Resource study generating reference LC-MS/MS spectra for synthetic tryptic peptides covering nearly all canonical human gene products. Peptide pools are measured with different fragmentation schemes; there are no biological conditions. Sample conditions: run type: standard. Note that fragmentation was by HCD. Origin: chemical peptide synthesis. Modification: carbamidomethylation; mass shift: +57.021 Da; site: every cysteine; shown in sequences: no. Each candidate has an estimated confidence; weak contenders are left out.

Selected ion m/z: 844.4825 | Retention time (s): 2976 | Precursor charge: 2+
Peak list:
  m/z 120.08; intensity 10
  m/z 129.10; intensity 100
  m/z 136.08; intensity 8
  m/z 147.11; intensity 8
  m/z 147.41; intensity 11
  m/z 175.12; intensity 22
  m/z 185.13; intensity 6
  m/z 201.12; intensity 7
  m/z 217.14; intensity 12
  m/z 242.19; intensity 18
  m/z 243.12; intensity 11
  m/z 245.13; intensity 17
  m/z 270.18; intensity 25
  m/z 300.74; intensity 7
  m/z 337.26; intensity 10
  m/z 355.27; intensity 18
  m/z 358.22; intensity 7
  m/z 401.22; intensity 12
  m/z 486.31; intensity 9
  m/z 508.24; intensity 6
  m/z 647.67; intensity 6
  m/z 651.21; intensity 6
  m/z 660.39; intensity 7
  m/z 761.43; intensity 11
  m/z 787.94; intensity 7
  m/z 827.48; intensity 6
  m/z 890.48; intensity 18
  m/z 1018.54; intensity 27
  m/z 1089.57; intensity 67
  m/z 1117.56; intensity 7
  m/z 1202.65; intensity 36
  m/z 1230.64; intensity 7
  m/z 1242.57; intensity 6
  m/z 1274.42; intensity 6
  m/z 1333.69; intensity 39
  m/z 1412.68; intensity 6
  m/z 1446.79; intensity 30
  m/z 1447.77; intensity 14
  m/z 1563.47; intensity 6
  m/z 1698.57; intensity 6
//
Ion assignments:
m/z 175.12: y1
m/z 660.39: y5
m/z 761.43: y6
m/z 890.48: y7
m/z 1018.54: y8
m/z 1089.57: y9
m/z 1202.65: y10
m/z 1333.69: y11
m/z 1446.79: y12
m/z 787.94: y13^2
m/z 242.19: b2
m/z 355.27: b3
m/z 486.31: b4
m/z 337.26: b3-H2O
m/z 185.13: internal LA
m/z 217.14: internal LM-CO
m/z 245.13: internal LM
m/z 358.22: internal LML
Candidates:
1. LKLMLAQETLQLMR (prob. 99%)
Modifications: none
Molecular formula: C74H134N20O20S2
Mass error: -1.2 ppm
Matched intensity: 56%
Bond coverage: 10 of 13
Observed mass: 1686.950 Da
Residues whose order the peaks leave open: L10-M13